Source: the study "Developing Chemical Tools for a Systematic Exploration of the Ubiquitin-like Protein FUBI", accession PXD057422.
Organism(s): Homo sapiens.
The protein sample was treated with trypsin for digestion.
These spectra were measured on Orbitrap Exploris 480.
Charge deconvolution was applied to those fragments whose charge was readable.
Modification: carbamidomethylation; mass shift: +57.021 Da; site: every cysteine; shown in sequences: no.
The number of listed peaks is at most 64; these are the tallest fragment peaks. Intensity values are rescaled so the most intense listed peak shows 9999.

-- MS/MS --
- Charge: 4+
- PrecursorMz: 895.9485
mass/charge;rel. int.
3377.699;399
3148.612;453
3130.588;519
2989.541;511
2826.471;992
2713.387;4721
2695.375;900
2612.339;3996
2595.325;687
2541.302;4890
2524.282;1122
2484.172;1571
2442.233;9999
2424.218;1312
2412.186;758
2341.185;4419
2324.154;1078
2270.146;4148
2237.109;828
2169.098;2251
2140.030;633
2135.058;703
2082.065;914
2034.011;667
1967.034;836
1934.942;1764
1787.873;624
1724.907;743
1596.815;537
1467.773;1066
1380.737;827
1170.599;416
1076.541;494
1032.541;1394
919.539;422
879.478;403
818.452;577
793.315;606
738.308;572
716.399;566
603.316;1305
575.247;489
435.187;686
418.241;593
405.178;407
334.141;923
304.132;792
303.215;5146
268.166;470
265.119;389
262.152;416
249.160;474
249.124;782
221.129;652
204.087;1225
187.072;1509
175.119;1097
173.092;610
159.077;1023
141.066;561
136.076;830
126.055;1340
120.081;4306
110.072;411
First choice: unknown
Precursor neutral mass: 3579.765 Da